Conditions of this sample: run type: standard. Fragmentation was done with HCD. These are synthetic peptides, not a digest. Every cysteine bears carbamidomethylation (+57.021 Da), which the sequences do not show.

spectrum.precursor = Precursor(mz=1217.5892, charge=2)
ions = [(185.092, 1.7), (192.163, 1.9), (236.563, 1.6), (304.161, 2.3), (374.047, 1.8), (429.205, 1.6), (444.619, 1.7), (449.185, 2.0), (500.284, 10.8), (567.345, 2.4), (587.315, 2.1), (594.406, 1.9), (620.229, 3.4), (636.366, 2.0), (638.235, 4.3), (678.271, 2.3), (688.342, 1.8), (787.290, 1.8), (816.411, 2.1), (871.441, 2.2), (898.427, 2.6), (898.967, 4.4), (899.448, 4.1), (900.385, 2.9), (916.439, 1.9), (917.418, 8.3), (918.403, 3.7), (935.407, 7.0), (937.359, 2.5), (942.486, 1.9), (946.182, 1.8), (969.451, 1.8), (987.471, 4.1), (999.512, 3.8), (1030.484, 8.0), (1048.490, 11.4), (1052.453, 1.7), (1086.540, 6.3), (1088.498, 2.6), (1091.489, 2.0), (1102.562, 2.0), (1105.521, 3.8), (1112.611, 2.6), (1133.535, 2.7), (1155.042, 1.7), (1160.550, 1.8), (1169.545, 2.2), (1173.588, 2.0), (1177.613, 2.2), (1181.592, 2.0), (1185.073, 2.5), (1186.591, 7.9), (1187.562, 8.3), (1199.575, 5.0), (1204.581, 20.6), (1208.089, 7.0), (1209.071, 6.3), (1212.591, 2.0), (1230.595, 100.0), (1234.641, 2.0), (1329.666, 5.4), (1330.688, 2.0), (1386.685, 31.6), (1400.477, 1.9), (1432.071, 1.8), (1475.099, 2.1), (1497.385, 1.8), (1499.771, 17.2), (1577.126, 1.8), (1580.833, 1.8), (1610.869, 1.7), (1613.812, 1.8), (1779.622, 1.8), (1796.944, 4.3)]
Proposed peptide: SFNSDSPSIIGVPSETQTSPVER
Posterior probability: 99%
Cleavages seen: 11 of 22
Neutral mass: 2433.164 Da
Stretches of unproven order: S1-D5, P7-I9, S14-T16, Q17-T18, P20-V21, E22-R23
Labelled peaks:
1230.60: y11
1386.69: y13
1204.58: b12
1499.77: y14
1048.49: b10
500.28: y4
1187.56: b12-NH3
1030.48: b10-H2O
1186.59: b12-H2O
935.41: b9
1209.07: precursor-NH3++
1329.67: y12
898.97: y17++
1796.94: y17
638.24: b6
899.45: y8-H2O
1105.52: b11
620.23: b6-H2O
1133.54: y10
1088.50: b11-NH3
567.35: PSIIGV internal
304.16: y2
816.41: y7
587.32: y5
1212.59: y11-H2O
942.49: y18++
185.09: SP internal